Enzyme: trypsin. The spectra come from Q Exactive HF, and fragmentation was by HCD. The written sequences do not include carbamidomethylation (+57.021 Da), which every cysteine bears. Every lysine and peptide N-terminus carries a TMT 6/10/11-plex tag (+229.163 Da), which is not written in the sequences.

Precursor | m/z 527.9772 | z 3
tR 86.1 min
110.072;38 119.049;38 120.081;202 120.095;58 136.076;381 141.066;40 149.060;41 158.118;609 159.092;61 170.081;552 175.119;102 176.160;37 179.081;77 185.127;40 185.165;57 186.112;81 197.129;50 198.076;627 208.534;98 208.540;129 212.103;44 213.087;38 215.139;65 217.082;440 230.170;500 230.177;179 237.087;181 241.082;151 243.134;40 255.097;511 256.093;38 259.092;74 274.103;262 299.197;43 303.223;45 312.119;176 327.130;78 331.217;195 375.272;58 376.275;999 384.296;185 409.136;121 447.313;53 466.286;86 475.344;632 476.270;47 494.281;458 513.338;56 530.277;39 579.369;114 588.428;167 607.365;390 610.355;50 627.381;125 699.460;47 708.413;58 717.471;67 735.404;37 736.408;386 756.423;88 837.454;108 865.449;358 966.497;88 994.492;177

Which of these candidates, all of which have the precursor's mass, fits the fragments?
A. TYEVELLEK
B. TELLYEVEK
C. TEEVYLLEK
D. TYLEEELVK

Answer: D

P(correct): 0.99
Identified fragments:
136.076	Y immonium
230.170	cleaved tag
303.223	a1
331.217	b1
376.275	y1
466.286	a2
475.344	y2
476.270	b2-H2O
494.281	b2
579.369	a3
588.428	y3
607.365	b3
699.460	y4-H2O
708.413	a4
717.471	y4
736.408	b4
837.454	a5
865.449	b5
966.497	a6
994.492	b6